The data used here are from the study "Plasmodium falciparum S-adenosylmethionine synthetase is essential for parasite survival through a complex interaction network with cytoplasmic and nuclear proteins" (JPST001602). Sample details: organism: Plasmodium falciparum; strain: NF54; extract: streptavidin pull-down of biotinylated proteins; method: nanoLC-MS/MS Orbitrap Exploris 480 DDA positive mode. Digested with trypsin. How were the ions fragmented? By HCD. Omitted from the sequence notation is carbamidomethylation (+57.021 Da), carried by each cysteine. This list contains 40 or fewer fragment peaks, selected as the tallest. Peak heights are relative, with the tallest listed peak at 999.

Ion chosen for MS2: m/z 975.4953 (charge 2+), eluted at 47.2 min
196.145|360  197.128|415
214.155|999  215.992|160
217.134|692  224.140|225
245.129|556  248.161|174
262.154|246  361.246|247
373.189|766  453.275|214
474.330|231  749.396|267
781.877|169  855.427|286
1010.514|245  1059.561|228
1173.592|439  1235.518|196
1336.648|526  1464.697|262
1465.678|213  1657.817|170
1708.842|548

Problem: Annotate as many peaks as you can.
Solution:
* 214.155 = a2+
* 217.134 = int PF-CO
* 224.140 = b2-H2O+
* 245.129 = int PF
* 248.161 = y2+
* 361.246 = y3+
* 373.189 = int PFQ
* 474.330 = y4+
* 1010.514 = y8+
* 1173.592 = y9+
* 1336.648 = y10+
* 1464.697 = y11+
* 1708.842 = y13+

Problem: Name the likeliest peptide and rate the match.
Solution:
#1 QLPFQYYEFMEILTK, firm

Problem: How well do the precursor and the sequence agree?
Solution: Error in ppm: +5.9 (calculated m/z 975.4895).